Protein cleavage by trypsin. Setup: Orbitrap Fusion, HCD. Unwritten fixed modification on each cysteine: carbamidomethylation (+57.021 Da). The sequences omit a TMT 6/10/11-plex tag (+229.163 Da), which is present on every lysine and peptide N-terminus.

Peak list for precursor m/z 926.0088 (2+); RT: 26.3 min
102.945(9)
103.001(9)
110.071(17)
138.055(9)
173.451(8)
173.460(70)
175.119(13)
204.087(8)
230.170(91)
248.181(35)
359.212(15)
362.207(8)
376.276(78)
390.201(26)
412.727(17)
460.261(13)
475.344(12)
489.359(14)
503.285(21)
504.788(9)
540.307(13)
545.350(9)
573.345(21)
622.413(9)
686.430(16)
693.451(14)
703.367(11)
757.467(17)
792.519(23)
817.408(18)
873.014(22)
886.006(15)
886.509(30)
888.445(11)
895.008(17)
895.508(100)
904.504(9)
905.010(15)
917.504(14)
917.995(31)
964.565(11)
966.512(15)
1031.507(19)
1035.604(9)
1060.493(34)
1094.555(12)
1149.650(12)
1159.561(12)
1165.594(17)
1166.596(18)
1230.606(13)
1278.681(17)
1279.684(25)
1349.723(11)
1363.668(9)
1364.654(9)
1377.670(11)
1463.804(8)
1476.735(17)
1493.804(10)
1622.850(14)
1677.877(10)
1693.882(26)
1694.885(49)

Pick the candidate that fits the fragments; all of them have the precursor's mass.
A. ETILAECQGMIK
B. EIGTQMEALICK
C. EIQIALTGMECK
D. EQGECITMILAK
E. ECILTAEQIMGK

A
Matched b and y ion counts: 11 for A, 2 for B, 2 for C, 2 for D and 4 for E.

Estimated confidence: 0.99
Peak identities: intact tag = 230.170 | y(1) = 376.276 | b(6) = 886.509 | y(9) iso1 = 1279.684 | b(3) = 573.345 | y(8) iso1 = 1166.596 | b(5) = 757.467 | y(8) = 1165.594 | y(9) = 1278.681 | b(4) = 686.430 | b(1) = 359.212 | precursor-17(2+) = 917.504 | y(2) = 489.359 | b(2) = 460.261 | y(7) = 1094.555 | a(3) = 545.350
Likely co-fragmented peptide: CLAENAGDVAFVK (2+), giving y(2) = 475.344 | b(2) = 503.285 | y(3) = 622.413 | y(4) = 693.451 | b(4) = 703.367 | y(5) = 792.519 | b(5) = 817.408 | b(6) = 888.445 | y(7) = 964.565 | y(8) = 1035.604 | b(8) = 1060.493 | y(9) = 1149.650 | b(9) = 1159.561 | b(10) = 1230.606 | y(11) = 1349.723 | b(11) = 1377.670 | b(12) = 1476.735